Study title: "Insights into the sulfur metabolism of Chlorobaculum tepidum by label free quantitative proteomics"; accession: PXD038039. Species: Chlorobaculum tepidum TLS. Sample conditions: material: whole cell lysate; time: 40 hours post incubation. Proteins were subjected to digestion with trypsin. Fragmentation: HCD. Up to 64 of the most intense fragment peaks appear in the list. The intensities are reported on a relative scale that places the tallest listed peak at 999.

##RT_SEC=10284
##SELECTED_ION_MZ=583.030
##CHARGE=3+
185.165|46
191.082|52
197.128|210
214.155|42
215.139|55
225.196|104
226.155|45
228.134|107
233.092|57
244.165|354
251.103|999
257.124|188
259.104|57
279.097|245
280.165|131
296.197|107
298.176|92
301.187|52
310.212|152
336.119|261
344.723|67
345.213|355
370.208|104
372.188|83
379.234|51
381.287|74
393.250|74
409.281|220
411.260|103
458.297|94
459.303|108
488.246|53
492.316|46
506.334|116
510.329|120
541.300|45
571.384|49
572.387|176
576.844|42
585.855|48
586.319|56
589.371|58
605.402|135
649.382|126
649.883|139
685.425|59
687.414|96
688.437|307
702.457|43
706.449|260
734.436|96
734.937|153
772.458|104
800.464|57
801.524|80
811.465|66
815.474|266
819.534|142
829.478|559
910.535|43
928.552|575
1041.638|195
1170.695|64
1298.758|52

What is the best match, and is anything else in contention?
VPVLPVTIVGSNLITPK - very strong

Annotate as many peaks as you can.
197.13	b2
215.14	int TI
226.16	y2-H2O
228.13	int NL
244.17	y2
259.10	int GSN
280.17	int PVT-H2O
296.20	b3
298.18	int PVT
310.21	int PVL
345.21	y3
372.19	int GSNL
381.29	a4
409.28	b4
411.26	int LPVT
458.30	y4
506.33	b5
510.33	int PVTIV
571.38	y5
605.40	b6
685.43	y6
688.44	b7-H2O
706.45	b7
772.46	y7
801.52	b8-H2O
811.47	y8-H2O
819.53	b8
829.48	y8
910.54	y9-H2O
928.55	y9
1041.64	y10
Likely co-fragmented peptide: DYGIGAQILQDLGVRK, charge 3, m/z 582.65; its peaks: b2 279.10, b3 336.12, y4 459.30, y5 572.39, y6 687.41, y7 815.47